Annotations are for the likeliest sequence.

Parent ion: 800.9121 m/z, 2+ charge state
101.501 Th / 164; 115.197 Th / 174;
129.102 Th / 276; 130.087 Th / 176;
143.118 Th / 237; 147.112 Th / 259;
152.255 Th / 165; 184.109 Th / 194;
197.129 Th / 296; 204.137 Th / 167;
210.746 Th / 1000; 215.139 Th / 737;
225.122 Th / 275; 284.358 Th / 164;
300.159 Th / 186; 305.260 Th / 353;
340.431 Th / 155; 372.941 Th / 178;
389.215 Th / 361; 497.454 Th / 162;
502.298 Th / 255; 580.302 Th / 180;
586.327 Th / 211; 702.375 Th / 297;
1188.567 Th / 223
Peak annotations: y1 +K at 147.112, y2 +G at 204.137, y4 +GQ at 389.215, y5 +I at 502.298, y7 +EA at 702.375, y12 at 1188.567, b3 +EIG at 300.159, y1-18 at 129.102, y1-17 at 130.087, b2-18 at 225.122, a2 at 215.139
Best candidate: EIGLSNADVEAIGQGK [strong]
Formula: C67H113N19O26
Error: -0.5 ppm
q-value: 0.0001
Protein match: Plasmid stability protein StbC (stbC, Q0K3B7)
Species: Cupriavidus necator

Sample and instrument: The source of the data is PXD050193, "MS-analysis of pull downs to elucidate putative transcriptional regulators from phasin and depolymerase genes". Species sampled: Cupriavidus necator H16. Experimental condition: strain: Re2058/pCB113 (derived from H16); material: promoter pull-down eluate from crude protein extract; medium: mineral salts medium with canola oil and urea; treatment: promoter DNA pull-down. The peptides result from digestion with trypsin. MS used: Q Exactive HF. The peak lists were processed by MaxQuant, which moves fragments of known charge to their 1+ m/z.